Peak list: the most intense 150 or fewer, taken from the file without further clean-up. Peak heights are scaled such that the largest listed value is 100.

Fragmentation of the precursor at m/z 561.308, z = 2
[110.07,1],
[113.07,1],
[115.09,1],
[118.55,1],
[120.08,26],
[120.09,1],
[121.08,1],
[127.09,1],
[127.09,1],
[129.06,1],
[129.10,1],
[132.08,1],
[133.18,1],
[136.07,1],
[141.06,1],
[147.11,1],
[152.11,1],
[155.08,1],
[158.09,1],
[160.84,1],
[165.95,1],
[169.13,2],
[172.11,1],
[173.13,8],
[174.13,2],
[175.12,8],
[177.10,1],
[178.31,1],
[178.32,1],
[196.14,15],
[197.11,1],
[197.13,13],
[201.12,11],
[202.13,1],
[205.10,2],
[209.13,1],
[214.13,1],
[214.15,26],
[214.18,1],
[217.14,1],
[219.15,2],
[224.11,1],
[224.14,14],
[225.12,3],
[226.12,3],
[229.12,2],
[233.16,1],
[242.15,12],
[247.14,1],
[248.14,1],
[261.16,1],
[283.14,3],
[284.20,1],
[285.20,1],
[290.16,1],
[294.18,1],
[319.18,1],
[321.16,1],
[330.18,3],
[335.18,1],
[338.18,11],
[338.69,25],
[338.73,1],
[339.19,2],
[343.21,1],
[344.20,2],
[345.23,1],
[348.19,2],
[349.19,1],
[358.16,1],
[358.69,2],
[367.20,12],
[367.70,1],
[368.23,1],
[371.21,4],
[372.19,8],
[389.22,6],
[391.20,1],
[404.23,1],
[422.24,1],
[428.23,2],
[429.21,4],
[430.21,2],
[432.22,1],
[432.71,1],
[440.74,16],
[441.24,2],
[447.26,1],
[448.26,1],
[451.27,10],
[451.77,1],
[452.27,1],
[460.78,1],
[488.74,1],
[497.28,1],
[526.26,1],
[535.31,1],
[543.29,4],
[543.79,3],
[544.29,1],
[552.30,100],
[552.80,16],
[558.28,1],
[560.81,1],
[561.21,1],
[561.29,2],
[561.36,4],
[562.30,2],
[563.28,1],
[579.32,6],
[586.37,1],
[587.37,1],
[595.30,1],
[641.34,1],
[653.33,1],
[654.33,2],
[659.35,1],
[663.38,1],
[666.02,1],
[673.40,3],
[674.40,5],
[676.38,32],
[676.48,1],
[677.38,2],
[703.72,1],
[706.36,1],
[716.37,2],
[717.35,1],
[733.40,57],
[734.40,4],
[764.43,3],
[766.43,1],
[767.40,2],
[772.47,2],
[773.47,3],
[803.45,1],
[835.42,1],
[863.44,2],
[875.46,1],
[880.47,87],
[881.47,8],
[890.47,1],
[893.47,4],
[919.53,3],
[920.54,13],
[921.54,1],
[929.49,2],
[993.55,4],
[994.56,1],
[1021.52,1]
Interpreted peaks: 175.12 -> y1 +R | 338.18 -> y2 +Y | 451.27 -> y3 +L | 579.32 -> y4 +Q | 290.16 -> y4^2 | 676.38 -> y5 +P | 338.69 -> y5^2 | 733.40 -> y6 +G | 367.20 -> y6^2 | 880.47 -> y7 +F | 440.74 -> y7^2 | 993.55 -> y8 +L | 497.28 -> y8^2 | 242.15 -> b2 +QL | 389.22 -> b3 +F | 543.29 -> b5 +GP | 158.09 -> y1-NH3 | 321.16 -> y2-NH3 | 659.35 -> y5-NH3 | 330.18 -> y5-NH3^2 | 716.37 -> y6-NH3 | 358.69 -> y6-NH3^2 | 863.44 -> y7-NH3 | 432.22 -> y7-NH3^2 | 224.14 -> b2-H2O | 225.12 -> b2-NH3 | 371.21 -> b3-H2O | 372.19 -> b3-NH3 | 428.23 -> b4-H2O | 429.21 -> b4-NH3 | 526.26 -> b5-NH3 | 653.33 -> b6-H2O | 654.33 -> b6-NH3 | 766.43 -> b7-H2O | 767.40 -> b7-NH3 | 929.49 -> b8-H2O | 214.15 -> a2 | 552.30 -> precursor-H2O^2 | 127.09 -> int(GP-CO) | 155.08 -> int(GP) | 177.10 -> int(FG-CO) | 205.10 -> int(FG) | 226.12 -> int(PQ) | 233.16 -> int(LF-CO) | 261.16 -> int(LF) | 283.14 -> int(GPQ) | 430.21 -> int(FGPQ) | 120.08 -> F immonium | 136.07 -> Y immonium | 121.08 -> F immonium+i | 339.19 -> y5^2+i | 367.70 -> y6^2+i | 441.24 -> y7^2+i | 452.27 -> y3+i | 552.80 -> precursor-H2O^2+i | 677.38 -> y5+i | 734.40 -> y6+i | 881.47 -> y7+i | 994.56 -> y8+i
Best candidate: QLFGPQLYR - 0.99
Mods: none; Intensity explained: 79%; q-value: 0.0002; Neutral mass: 1120.601 Da
Apparently also in the isolation window: DLETQLQFK/2 at m/z 561.29, with 147.11 -> y1 | 229.12 -> b2 | 294.18 -> y2 | 422.24 -> y3 | 663.38 -> y5 | 764.43 -> y6 | 893.47 -> y7

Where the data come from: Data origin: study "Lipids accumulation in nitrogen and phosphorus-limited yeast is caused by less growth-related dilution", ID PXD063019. Species in the dataset: Yarrowia lipolytica and Rhodotorula toruloides. Experimental condition: strain: IFO0880; material: cells; method: label-free data-dependent acquisition, Orbitrap Fusion Lumos. Peptides were generated by digestion with trypsin. Precursor fragmentation: HCD.